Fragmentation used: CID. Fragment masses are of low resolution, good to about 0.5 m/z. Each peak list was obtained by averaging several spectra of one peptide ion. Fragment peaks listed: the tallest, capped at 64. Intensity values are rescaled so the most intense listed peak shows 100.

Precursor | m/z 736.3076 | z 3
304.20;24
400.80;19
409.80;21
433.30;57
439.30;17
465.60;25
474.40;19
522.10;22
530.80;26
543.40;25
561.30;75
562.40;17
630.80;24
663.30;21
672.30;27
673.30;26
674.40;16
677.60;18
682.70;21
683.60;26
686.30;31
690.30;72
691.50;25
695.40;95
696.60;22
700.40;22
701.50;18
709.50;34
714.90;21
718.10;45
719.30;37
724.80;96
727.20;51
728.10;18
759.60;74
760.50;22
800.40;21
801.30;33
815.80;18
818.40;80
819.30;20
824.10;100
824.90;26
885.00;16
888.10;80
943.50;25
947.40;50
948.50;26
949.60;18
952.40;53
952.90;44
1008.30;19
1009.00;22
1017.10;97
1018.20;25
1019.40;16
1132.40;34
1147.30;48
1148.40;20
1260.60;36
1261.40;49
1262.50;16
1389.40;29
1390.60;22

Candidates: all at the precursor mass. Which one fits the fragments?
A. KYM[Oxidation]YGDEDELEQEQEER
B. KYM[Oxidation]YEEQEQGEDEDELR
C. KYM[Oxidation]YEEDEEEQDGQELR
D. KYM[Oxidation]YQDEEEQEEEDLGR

Selected: A, KYM[Oxidation]YGDEDELEQEQEER.

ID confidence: confident, 99%
Labelled peaks: 824.10 (b13++) | 1017.10 (b16++) | 695.40 (b11++) | 818.40 (y6) | 888.10 (b14++) | 561.30 (y4) | 759.60 (b12++) | 690.30 (y5) | 433.30 (y3) | 952.40 (b15++) | 947.40 (y7) | 1147.30 (b9) | 1260.60 (b10) | 686.30 (b11-H2O++) | 1389.40 (b11) | 672.30 (y5-H2O) | 948.50 (y7 M+1) | 530.80 (y8++) | 943.50 (b15-H2O++) | 630.80 (b10++) | 304.20 (y2) | 1390.60 (b11 M+1) | 800.40 (y6-H2O) | 409.80 (y6++) | 819.30 (y6 M+1) | 1148.40 (b9 M+1) | 474.40 (y7++) | 439.30 (b3) | 562.40 (y4 M+1) | 885.00 (y14++)